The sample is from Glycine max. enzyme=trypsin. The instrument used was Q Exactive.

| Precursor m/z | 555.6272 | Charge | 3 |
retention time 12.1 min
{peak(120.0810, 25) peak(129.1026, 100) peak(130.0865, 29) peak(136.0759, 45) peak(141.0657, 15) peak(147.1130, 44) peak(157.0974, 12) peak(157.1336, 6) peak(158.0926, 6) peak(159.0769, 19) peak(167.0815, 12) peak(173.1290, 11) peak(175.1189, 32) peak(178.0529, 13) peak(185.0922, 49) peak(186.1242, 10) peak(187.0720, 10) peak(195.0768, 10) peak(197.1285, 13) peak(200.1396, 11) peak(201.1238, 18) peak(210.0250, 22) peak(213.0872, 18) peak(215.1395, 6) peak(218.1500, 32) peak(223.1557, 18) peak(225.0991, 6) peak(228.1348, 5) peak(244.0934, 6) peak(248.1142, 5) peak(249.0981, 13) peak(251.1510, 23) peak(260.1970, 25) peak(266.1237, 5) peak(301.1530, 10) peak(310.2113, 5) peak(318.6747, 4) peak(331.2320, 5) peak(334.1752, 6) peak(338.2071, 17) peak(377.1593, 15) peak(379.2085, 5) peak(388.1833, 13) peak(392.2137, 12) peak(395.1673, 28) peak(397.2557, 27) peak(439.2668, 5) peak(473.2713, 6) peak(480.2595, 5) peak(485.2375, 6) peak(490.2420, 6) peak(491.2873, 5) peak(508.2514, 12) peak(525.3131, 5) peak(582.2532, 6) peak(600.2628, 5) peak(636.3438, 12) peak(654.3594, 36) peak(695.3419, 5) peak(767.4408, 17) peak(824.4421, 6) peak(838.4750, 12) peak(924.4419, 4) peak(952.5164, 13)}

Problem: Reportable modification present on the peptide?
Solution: No, there is none to report.

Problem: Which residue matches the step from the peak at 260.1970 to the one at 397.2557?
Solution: Taking the difference yields 137.0587, in agreement with histidine (H), residue mass 137.0589.

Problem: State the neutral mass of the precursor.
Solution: Taking the proton mass 1.00728 off the m/z and then multiplying by 3 gives 1663.860 Da.

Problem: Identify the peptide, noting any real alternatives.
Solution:
  DPSGKDINALEQHIK [0.99]

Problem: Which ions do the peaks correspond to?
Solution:
129.1026 → y1-H2O
130.0865 → y1-NH3
147.1130 → y1
185.0922 → a2
195.0768 → b2-H2O
213.0872 → b2
260.1970 → y2
301.1530 → GKD internal
318.6747 → y5-H2O 2+
377.1593 → EQH-H2O internal
379.2085 → QHI internal
388.1833 → SGKD internal
395.1673 → EQH internal
397.2557 → y3
485.2375 → b5
508.2514 → LEQH internal
525.3131 → y4
582.2532 → b6-H2O
600.2628 → b6
636.3438 → y5-H2O
654.3594 → y5
695.3419 → b7-H2O
767.4408 → y6
838.4750 → y7
952.5164 → y8

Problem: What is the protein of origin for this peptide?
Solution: UDP-arabinopyranose mutase (LOC100809983, I1JEI0), residues 114 to 128; number of other genes with the same peptide: 3.

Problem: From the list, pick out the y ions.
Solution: y1, y2, y3, y4, y5, y6, y7 and y8.

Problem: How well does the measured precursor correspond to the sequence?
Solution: Calculation gives m/z 555.6249, hence an error of +4.1 ppm.